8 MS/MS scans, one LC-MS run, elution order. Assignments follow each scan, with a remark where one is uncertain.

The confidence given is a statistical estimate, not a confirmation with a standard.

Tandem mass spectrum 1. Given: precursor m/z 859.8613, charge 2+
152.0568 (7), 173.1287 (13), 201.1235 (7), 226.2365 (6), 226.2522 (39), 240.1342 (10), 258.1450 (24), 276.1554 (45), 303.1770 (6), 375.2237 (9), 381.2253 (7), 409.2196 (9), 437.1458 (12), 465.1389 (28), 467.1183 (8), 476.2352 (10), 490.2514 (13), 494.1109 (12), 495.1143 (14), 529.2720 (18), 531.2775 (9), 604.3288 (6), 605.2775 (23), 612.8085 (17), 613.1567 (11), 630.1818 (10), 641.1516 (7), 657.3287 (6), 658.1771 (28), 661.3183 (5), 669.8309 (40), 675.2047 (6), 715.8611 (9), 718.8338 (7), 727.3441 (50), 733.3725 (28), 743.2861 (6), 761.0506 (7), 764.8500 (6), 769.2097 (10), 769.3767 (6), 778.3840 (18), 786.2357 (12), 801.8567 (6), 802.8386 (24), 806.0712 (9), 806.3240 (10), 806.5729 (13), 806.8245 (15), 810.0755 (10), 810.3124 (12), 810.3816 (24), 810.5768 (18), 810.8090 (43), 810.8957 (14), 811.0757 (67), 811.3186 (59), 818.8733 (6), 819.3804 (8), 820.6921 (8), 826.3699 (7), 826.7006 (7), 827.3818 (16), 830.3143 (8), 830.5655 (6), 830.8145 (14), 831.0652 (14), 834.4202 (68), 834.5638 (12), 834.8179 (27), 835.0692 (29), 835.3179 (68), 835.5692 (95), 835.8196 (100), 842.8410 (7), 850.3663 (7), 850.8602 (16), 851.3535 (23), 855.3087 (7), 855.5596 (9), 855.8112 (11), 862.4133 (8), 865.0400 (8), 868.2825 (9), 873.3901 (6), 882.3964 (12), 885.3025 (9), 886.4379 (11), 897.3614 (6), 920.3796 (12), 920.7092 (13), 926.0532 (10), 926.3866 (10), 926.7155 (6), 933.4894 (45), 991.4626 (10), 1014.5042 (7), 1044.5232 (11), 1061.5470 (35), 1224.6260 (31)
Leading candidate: NC(+47.98)DNYQVTKDDVEK
Probability: 0.90
Formula: C68H107N19O31S
Residues the ladder does not order: E13-K14
Marked peaks:
| m/z | ion |
|---|---|
| 258.1450 | y2-H2O |
| 276.1554 | y2 |
| 375.2237 | y3 |
| 467.1183 | a4 |
| 490.2514 | y4 |
| 495.1143 | b4 |
| 531.2775 | y9++ |
| 605.2775 | y5 |
| 612.8085 | y10++ |
| 630.1818 | a5 |
| 641.1516 | b5-NH3 |
| 658.1771 | b5 |
| 661.3183 | y11-NH3++ |
| 669.8309 | y11++ |
| 718.8338 | y12-NH3++ |
| 727.3441 | y12++ |
| 733.3725 | y6 |
| 769.2097 | b6-NH3 |
| 786.2357 | b6 |
| 802.8386 | y13++ |
| 834.4202 | y7 |
| 850.8602 | precursor-H2O++ |
| 851.3535 | precursor-NH3++ |
| 868.2825 | b7-NH3 |
| 885.3025 | b7 |
| 933.4894 | y8 |
| 1044.5232 | y9-NH3 |
| 1061.5470 | y9 |

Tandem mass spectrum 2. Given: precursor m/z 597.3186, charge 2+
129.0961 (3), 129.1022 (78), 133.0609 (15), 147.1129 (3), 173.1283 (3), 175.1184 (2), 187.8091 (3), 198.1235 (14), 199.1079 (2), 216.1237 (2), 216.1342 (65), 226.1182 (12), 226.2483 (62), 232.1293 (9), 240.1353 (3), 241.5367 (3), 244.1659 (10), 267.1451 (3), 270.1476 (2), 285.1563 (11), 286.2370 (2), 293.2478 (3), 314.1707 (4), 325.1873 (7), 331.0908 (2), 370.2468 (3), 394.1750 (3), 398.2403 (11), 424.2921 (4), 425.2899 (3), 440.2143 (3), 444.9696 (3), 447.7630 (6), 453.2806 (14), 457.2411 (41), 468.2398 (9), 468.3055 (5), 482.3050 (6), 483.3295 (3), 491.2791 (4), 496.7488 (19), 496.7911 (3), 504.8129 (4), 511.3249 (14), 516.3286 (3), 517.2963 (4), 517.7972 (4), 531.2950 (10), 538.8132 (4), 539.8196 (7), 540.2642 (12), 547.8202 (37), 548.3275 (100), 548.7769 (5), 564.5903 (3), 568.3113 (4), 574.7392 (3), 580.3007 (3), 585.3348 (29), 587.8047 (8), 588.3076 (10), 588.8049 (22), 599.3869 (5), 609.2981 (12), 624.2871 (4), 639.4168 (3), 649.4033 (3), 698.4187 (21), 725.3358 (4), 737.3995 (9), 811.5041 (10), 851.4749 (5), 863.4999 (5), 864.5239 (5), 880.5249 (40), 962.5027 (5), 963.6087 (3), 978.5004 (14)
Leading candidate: SKS(+79.97)IIKPQVN
Probability: 0.99
Formula: C49H89N14O18P
Residues the ladder does not order: S1-K2, P7-Q8
Marked peaks:
| m/z | ion |
|---|---|
| 133.0609 | y1 |
| 198.1235 | b2-H2O |
| 199.1079 | b2-NH3 |
| 216.1342 | b2 |
| 226.1182 | int(PQ) |
| 232.1293 | y2 |
| 285.1563 | b3-H3PO4 |
| 325.1873 | int(PQV) |
| 394.1750 | int(S(+79.97)II) |
| 398.2403 | b4-H3PO4 |
| 440.2143 | y4-NH3 |
| 453.2806 | int(KPQV) |
| 457.2411 | y4 |
| 482.3050 | b9-H3PO4++ |
| 504.8129 | y9-H3PO4++ |
| 511.3249 | b5-H3PO4 |
| 531.2950 | b9++ |
| 548.3275 | precursor-H3PO4++ |
| 568.3113 | y5-NH3 |
| 585.3348 | y5 |
| 588.3076 | precursor-H2O++ |
| 588.8049 | precursor-NH3++ |
| 609.2981 | b5 |
| 639.4168 | b6-H3PO4 |
| 698.4187 | y6 |
| 737.3995 | b6 |
| 811.5041 | y7 |
| 864.5239 | b8-H3PO4 |
| 880.5249 | y8-H3PO4 |
| 962.5027 | b8 |
| 963.6087 | b9-H3PO4 |
| 978.5004 | y8 |

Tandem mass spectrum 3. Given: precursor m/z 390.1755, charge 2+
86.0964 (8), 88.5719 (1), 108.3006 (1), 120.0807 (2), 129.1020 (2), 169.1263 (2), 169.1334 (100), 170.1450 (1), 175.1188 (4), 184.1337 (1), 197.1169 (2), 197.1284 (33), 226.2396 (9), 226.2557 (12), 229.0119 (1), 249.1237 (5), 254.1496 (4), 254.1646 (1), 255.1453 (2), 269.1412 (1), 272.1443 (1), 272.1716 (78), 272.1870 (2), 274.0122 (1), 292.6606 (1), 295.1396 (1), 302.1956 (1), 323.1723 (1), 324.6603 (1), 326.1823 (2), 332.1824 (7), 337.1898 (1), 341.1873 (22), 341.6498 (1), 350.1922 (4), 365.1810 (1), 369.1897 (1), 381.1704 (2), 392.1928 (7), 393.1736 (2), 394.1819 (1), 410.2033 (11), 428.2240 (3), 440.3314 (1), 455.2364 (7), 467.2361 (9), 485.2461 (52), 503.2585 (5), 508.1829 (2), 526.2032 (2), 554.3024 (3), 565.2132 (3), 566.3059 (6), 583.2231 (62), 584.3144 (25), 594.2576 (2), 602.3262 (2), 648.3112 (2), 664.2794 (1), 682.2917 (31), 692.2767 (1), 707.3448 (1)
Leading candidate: PVGSS(+79.97)PR
Probability: 0.95
Lower-ranked matches: PVGS(+79.97)SPR [0.05]
Localization is not certain.
Formula: C29H51N10O13P
Residues the ladder does not order: S4-S5
Marked peaks (first sequence):
| m/z | ion |
|---|---|
| 169.1334 | a2 |
| 175.1188 | y1 |
| 197.1284 | b2 |
| 254.1496 | b3 |
| 255.1453 | y2-NH3 |
| 272.1716 | y2 |
| 292.6606 | y6-H3PO4++ |
| 323.1723 | b4-H2O |
| 341.6498 | y6++ |
| 381.1704 | precursor-H2O++ |
| 410.2033 | b5-H3PO4 |
| 428.2240 | y4-H3PO4 |
| 485.2461 | y5-H3PO4 |
| 508.1829 | b5 |
| 526.2032 | y4 |
| 565.2132 | y5-H2O |
| 583.2231 | y5 |
| 584.3144 | y6-H3PO4 |
| 664.2794 | y6-H2O |
| 682.2917 | y6 |

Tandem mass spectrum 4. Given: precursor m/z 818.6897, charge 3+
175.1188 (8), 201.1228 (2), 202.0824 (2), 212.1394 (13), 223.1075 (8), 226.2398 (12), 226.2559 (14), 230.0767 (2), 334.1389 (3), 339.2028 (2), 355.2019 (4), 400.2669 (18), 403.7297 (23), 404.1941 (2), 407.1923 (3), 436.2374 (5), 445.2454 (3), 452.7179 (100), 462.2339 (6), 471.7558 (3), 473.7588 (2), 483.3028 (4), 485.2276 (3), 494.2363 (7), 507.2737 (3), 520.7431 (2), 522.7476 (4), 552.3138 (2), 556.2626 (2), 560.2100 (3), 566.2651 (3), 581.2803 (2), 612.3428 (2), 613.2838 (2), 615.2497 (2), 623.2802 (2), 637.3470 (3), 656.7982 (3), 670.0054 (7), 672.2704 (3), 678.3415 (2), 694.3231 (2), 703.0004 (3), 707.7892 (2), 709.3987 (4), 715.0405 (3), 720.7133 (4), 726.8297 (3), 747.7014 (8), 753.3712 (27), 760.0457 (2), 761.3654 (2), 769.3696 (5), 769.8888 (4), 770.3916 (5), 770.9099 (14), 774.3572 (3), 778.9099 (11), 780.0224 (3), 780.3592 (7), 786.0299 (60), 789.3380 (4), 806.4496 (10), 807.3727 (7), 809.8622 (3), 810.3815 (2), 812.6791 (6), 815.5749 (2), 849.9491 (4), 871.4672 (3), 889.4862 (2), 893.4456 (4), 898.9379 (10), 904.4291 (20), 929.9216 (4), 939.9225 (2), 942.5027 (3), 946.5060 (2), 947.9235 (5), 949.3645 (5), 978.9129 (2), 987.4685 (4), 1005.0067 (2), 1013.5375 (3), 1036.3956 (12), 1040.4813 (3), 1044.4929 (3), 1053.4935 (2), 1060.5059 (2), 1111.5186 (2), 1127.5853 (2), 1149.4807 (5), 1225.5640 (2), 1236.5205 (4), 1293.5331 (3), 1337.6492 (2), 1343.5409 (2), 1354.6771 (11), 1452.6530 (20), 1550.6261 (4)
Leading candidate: S(+79.97)YTKPLQAAANSGT(+79.97)PPET(+79.97)PKR
Probability: 0.70
Lower-ranked matches: SYT(+79.97)KPLQAAANSGT(+79.97)PPET(+79.97)PKR [0.25]
Localization is not certain.
Marked peaks (first sequence):
| m/z | ion |
|---|---|
| 175.1188 | y1 |
| 202.0824 | int(NS) |
| 334.1389 | b3-H3PO4 |
| 339.2028 | int(PLQ) |
| 355.2019 | y6-H3PO4++ |
| 400.2669 | y3 |
| 403.7297 | y7-H3PO4++ |
| 404.1941 | y6++ |
| 436.2374 | b8-H3PO4++ |
| 452.7179 | y7++ |
| 462.2339 | b4-H3PO4 |
| 471.7558 | b9-H3PO4++ |
| 483.3028 | y4-H3PO4 |
| 485.2276 | b8++ |
| 494.2363 | y8-H3PO4++ |
| 507.2737 | b10-H3PO4++ |
| 520.7431 | b9++ |
| 522.7476 | y9-H3PO4++ |
| 552.3138 | int(PLQAAA) |
| 556.2626 | b10++ |
| 560.2100 | b4 |
| 566.2651 | y10-H3PO4++ |
| 581.2803 | y4 |
| 612.3428 | y5-H3PO4 |
| 613.2838 | b11++ |
| 615.2497 | y10++ |
| 623.2802 | y11-H3PO4++ |
| 656.7982 | b12++ |
| 672.2704 | y11++ |
| 694.3231 | y13-H3PO4++ |
| 707.7892 | y12++ |
| 709.3987 | y6-H3PO4 |
| 726.8297 | b14-H3PO4++ |
| 786.0299 | precursor-H3PO4+++ |
| 806.4496 | y7-H3PO4 |
| 807.3727 | y6 |
| 812.6791 | precursor-H2O+++ |
| 871.4672 | b8-H3PO4 |
| 898.9379 | y17-H3PO4++ |
| 904.4291 | y7 |
| 942.5027 | b9-H3PO4 |
| 947.9235 | y17++ |
| 978.9129 | b18-H3PO4++ |
| 987.4685 | y8-H3PO4 |
| 1013.5375 | b10-H3PO4 |
| 1040.4813 | b9 |
| 1044.4929 | y9-H3PO4 |
| 1053.4935 | y19-H2O++ |
| 1111.5186 | b10 |
| 1127.5853 | b11-H3PO4 |
| 1225.5640 | b11 |
| 1343.5409 | y11 |
| 1452.6530 | b14-H3PO4 |
| 1550.6261 | b14 |

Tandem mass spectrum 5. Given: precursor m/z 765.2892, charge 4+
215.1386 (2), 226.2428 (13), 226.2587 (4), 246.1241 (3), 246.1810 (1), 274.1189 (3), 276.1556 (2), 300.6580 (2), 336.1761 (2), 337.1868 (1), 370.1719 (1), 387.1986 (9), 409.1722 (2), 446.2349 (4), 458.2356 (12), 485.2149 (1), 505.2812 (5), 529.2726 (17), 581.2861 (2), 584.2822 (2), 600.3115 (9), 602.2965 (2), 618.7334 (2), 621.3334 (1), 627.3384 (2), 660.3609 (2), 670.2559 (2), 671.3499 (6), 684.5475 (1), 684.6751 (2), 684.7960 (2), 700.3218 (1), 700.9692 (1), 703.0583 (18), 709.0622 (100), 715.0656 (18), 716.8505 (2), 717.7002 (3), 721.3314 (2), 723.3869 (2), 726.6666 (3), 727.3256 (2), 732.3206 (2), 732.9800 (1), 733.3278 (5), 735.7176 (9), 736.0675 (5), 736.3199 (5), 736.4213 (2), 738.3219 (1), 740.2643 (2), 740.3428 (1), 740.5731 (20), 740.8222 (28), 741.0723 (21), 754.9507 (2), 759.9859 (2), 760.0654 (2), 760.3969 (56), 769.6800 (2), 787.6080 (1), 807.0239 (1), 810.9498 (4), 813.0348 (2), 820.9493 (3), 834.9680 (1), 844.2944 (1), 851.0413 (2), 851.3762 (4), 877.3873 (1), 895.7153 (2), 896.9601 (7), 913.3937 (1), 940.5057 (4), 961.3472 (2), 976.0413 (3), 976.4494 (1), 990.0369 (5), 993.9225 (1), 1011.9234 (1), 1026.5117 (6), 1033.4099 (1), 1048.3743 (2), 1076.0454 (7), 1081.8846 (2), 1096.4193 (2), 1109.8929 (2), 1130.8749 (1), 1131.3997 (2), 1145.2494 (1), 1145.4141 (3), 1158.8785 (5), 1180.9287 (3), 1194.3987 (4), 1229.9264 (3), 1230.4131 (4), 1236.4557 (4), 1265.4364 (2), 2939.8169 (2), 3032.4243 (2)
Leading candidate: GEEDENYS(+79.97)RRS(+79.97)YS(+79.97)PGYEGAAAAAPDR
Probability: 0.15
Lower-ranked matches: GEEDENYSRRS(+79.97)Y(+79.97)S(+79.97)PGYEGAAAAAPDR [0.05]; GEEDENYS(+79.97)RRSY(+79.97)S(+79.97)PGYEGAAAAAPDR [0.05]; GEEDENYSRRS(+79.97)YS(+79.97)PGY(+79.97)EGAAAAAPDR [0.05]
Localization is not certain.
Marked peaks (first sequence):
| m/z | ion |
|---|---|
| 300.6580 | y6++ |
| 336.1761 | y7++ |
| 370.1719 | y3-NH3 |
| 387.1986 | y3 |
| 458.2356 | y4 |
| 529.2726 | y5 |
| 600.3115 | y6 |
| 671.3499 | y7 |
| 1109.8929 | b18-H3PO4++ |
| 1145.4141 | b19-H3PO4++ |
| 1158.8785 | b18++ |
| 1180.9287 | b20-H3PO4++ |
| 1194.3987 | b19++ |
| 1229.9264 | b20++ |
| 1265.4364 | b21++ |

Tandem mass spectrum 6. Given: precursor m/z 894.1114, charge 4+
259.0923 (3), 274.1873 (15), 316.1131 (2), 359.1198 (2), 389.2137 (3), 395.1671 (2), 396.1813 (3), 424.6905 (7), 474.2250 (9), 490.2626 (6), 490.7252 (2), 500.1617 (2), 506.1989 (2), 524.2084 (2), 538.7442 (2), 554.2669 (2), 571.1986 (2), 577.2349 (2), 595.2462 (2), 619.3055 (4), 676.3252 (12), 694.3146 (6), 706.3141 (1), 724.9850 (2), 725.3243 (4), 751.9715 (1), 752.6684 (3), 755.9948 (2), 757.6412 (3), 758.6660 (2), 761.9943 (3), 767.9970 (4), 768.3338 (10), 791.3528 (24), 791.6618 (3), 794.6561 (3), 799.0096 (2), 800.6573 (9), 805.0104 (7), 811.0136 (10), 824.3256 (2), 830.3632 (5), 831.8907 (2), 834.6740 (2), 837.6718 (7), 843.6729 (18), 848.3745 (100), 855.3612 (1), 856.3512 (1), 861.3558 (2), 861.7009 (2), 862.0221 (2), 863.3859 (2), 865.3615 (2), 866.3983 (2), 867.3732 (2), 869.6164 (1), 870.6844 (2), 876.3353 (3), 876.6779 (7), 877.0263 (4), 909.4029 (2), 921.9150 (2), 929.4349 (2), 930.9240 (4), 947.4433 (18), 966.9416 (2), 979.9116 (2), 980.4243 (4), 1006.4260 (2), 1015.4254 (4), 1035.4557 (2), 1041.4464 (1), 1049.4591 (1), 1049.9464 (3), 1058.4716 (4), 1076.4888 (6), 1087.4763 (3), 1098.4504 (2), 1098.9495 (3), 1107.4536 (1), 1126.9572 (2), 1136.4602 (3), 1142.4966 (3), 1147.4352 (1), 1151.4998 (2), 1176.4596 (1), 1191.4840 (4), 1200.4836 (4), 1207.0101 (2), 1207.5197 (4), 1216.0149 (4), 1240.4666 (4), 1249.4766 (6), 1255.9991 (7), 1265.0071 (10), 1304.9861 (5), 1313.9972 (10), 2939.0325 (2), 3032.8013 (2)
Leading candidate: EQHEAVSQATTTEHLS(+79.97)EAS(+79.97)DGEEVGN(+0.98)GETDVR
Probability: 0.90
Formula: C136H215N41O68P2
Residues the ladder does not order: E1-H3, S7-Q8, T10-L15, S16-E17, S19-E22, V31-R32
Marked peaks:
| m/z | ion |
|---|---|
| 259.0923 | int(EE) |
| 274.1873 | y2 |
| 316.1131 | int(GEE) |
| 359.1198 | int(GN(+0.98)GE) |
| 389.2137 | y3 |
| 395.1671 | b3 |
| 396.1813 | y7++ |
| 424.6905 | y8++ |
| 474.2250 | y9++ |
| 490.2626 | y4 |
| 490.7252 | b9++ |
| 506.1989 | b4-H2O |
| 524.2084 | b4 |
| 538.7442 | y10++ |
| 577.2349 | b5-H2O |
| 595.2462 | b5 |
| 619.3055 | y5 |
| 676.3252 | y6 |
| 694.3146 | b6 |
| 791.3528 | y7 |
| 830.3632 | y8-H2O |
| 831.8907 | b15++ |
| 848.3745 | y8 |
| 866.3983 | b16-H3PO4++ |
| 869.6164 | precursor-H3PO4++++ |
| 876.3353 | b23+++ |
| 909.4029 | b8 |
| 929.4349 | y9-H2O |
| 930.9240 | b17-H3PO4++ |
| 947.4433 | y9 |
| 979.9116 | b17++ |
| 1006.4260 | b18-H2O++ |
| 1015.4254 | b18++ |
| 1049.9464 | b19-H3PO4++ |
| 1058.4716 | y10-H2O |
| 1076.4888 | y10 |
| 1107.4536 | b20-H3PO4++ |
| 1147.4352 | b20-H2O++ |
| 1200.4836 | b22-H3PO4++ |
| 1240.4666 | b22-H2O++ |
| 1249.4766 | b22++ |
| 1265.0071 | b23-H3PO4++ |
| 1304.9861 | b23-H2O++ |
| 1313.9972 | b23++ |

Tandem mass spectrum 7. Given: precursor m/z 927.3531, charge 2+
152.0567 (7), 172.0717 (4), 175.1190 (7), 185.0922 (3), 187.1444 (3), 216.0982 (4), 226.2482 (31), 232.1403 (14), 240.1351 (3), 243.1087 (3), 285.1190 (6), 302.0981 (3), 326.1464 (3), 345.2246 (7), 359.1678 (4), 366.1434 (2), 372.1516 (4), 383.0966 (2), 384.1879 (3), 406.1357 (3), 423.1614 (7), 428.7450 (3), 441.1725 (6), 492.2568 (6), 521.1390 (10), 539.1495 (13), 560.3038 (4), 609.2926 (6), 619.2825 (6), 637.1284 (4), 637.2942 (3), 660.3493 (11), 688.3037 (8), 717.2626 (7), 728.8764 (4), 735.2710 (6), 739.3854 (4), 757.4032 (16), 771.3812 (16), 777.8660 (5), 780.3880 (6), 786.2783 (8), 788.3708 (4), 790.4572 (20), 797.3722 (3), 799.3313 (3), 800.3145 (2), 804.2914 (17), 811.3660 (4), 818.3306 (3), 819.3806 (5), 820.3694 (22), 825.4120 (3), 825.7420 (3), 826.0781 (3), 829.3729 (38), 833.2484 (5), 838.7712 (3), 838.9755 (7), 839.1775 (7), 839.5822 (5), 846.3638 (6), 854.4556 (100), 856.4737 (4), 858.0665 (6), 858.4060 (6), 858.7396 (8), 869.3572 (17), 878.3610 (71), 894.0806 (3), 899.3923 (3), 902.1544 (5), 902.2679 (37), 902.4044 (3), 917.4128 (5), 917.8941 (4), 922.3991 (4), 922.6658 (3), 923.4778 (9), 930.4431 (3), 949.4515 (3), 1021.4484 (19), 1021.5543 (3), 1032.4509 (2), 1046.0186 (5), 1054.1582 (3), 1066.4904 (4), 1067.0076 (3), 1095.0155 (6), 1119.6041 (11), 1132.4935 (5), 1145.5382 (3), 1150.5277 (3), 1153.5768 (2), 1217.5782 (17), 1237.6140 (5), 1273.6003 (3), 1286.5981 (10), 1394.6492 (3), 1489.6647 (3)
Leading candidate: TGGS(+79.97)SS(+79.97)PVS(+79.97)PPPAM(+15.99)IGR
Probability: 0.95
Formula: C67H115N20O33P3S
Residues the ladder does not order: T1-G3, S5-S6, P7-V8, P12-A13
Marked peaks:
| m/z | ion |
|---|---|
| 175.1190 | y1 |
| 216.0982 | b3 |
| 232.1403 | y2 |
| 285.1190 | b4-H3PO4 |
| 345.2246 | y3 |
| 372.1516 | b5-H3PO4 |
| 383.0966 | b4 |
| 492.2568 | y4 |
| 539.1495 | b6-H3PO4 |
| 560.3038 | y11-H3PO4++ |
| 609.2926 | y11++ |
| 637.1284 | b6 |
| 660.3493 | y6 |
| 735.2710 | b8-H3PO4 |
| 757.4032 | y7 |
| 790.4572 | y8-CH4SO |
| 799.3313 | y15-H3PO4++ |
| 833.2484 | b8 |
| 854.4556 | y8 |
| 878.3610 | precursor-H3PO4++ |
| 902.2679 | b9-H3PO4 |
| 923.4778 | y9-H3PO4 |
| 1021.4484 | y9 |
| 1119.6041 | y11-H3PO4 |
| 1153.5768 | y11-CH4SO |
| 1217.5782 | y11 |
| 1286.5981 | y12-H3PO4 |

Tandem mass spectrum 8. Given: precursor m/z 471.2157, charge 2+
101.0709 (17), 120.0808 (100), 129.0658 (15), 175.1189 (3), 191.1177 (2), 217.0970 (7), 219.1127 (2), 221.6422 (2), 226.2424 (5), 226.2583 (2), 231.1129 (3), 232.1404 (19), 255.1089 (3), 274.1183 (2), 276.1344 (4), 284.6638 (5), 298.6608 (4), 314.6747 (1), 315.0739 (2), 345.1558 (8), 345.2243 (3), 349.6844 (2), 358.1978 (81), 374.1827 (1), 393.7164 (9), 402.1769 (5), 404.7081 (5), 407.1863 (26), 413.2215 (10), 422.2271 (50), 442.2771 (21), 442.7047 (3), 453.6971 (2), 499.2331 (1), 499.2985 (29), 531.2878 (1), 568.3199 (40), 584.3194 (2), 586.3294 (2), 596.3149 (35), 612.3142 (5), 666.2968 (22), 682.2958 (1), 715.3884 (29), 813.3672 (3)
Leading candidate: GAFS(+79.97)GPLGR
Probability: 0.99
Formula: C38H61N12O14P
Residues the ladder does not order: none
Marked peaks:
| m/z | ion |
|---|---|
| 101.0709 | a2 |
| 120.0808 | immonium F |
| 129.0658 | b2 |
| 175.1189 | y1 |
| 191.1177 | int(AF-CO) |
| 219.1127 | int(AF) |
| 221.6422 | y4++ |
| 232.1404 | y2 |
| 276.1344 | b3 |
| 284.6638 | y6-H3PO4++ |
| 315.0739 | int(FS(+79.97)) |
| 345.1558 | b4-H3PO4 |
| 345.2243 | y3 |
| 358.1978 | y7-H3PO4++ |
| 393.7164 | y8-H3PO4++ |
| 402.1769 | b5-H3PO4 |
| 407.1863 | y7++ |
| 422.2271 | precursor-H3PO4++ |
| 442.2771 | y4 |
| 442.7047 | y8++ |
| 499.2331 | b6-H3PO4 |
| 499.2985 | y5 |
| 568.3199 | y6-H3PO4 |
| 612.3142 | b7-H3PO4 |
| 666.2968 | y6 |
| 715.3884 | y7-H3PO4 |
| 813.3672 | y7 |

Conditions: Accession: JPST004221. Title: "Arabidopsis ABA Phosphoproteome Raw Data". organism=Arabidopsis thaliana. The study tracks how the Arabidopsis phosphoproteome responds to abscisic acid over time in shoots and roots. Two-week-old wild-type Col-0 seedlings were treated with 50 µM ABA for 0, 15, 30 and 90 min, with three independent biological replicates per condition. Phosphopeptides enriched by HAMMOC (hydroxy acid-modified metal oxide chromatography); label-free quantification by data-dependent acquisition on a Q Exactive. Recorded for this sample: strain: Col-0; genotype: wild type; material: root; treatment: abscisic acid (ABA); dose: 50 µM; time: 0 min; extract: phosphopeptide enrichment (HAMMOC). enzyme=trypsin. Instrument: Q Exactive; fragmentation: HCD.